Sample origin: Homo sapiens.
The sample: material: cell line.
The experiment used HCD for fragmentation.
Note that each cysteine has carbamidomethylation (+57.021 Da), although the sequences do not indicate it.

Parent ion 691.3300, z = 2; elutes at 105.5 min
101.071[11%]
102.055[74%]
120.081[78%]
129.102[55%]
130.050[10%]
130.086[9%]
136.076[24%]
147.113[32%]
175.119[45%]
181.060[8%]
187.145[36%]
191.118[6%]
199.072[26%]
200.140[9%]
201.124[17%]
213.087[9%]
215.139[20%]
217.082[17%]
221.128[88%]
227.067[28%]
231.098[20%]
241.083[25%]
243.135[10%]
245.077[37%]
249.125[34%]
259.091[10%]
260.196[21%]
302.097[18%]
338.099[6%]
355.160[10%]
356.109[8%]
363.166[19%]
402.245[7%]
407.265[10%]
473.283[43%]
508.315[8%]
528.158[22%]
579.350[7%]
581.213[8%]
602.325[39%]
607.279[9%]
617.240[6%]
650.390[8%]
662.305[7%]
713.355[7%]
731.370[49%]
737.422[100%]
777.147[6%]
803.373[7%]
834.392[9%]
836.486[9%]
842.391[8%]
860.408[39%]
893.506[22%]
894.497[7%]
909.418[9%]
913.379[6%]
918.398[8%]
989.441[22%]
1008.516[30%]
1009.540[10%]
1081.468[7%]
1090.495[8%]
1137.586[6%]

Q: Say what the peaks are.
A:
* 737.422 = y7
* 120.081 = Imm-F
* 102.055 = a1
* 129.102 = y1-H2O
* 245.077 = b2
* 147.113 = y1
* 227.067 = b2-H2O
* 893.506 = y9
* 528.158 = b5-H2O
* 260.196 = y2
* 302.097 = internal-EDG
* 217.082 = a2
* 407.265 = y3
* 130.086 = y1-NH3
* 836.486 = y8
* 508.315 = y4
* 356.109 = b3-H2O
* 650.390 = y6
* 579.350 = y5
* 1137.586 = y11

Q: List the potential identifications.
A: EDEDGVSAATFLK
Probability: 99%

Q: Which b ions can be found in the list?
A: b2.

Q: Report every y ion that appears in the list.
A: y1, y2, y3, y4, y5, y6, y7, y8, y9 and y11.